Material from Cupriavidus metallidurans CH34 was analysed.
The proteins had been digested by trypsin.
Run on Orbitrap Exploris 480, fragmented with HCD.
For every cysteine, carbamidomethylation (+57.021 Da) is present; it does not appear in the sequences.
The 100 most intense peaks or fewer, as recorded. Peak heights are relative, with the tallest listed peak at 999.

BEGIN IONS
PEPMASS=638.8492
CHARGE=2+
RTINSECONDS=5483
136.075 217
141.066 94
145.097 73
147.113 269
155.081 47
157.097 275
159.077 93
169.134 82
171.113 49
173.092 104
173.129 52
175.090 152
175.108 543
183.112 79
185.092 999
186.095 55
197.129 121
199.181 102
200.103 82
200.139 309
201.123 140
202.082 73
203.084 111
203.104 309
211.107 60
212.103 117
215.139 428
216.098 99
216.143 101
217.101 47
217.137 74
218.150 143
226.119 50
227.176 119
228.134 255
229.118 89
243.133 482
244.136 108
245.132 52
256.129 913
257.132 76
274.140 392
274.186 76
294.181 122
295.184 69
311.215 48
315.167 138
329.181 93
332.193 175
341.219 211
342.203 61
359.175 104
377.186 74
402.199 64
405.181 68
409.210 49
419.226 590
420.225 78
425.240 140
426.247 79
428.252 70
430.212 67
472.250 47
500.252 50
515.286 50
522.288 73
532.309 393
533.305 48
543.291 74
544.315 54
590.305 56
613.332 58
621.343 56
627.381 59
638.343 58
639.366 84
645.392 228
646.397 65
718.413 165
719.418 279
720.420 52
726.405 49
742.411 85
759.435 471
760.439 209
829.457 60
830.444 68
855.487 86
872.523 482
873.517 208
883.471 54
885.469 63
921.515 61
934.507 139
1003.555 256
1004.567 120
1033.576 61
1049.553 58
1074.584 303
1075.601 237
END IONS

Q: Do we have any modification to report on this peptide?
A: Nope.

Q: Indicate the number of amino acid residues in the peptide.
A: It contains 12 residues.

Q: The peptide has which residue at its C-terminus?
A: Lysine (K).

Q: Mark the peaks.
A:
145.10 int TA-CO
147.11 y1
155.08 int TA-H2O
173.09 int TA
175.09 int AM-CO
175.11 a2
185.09 b2-H2O
186.10 b2-H2O M+1
199.18 int LL-CO
200.14 y2-H2O
201.12 y2-NH3
202.08 int SN
203.08 int AM
203.10 b2
217.14 int ML-CO
218.15 y2
227.18 int LL
228.13 int LN
245.13 int ML
256.13 b3-H2O
257.13 b3-H2O M+1
274.14 b3
315.17 y3-NH3
332.19 y3
341.22 int LNL
359.18 int MLN
377.19 a4
402.20 y4-NH3
405.18 b4
419.23 y4
420.23 y4 M+1
428.25 y8-NH3++
430.21 int AMLN
500.25 b5-H2O
515.29 y5-NH3
532.31 y5
627.38 y6-H2O
645.39 y6
646.40 y6 M+1
742.41 y7-NH3
759.44 y7
760.44 y7 M+1
855.49 y8-NH3
872.52 y8
1003.56 y9
1004.57 y9 M+1

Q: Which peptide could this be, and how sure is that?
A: TTAMLNLLSNAK
Assignment confidence: 99%
Probable co-eluting peptide: LEVSQPVLDFK [z=2] - b2 243.13, y2 294.18, b3 342.20, y3 409.21, y4 522.29, y6 718.41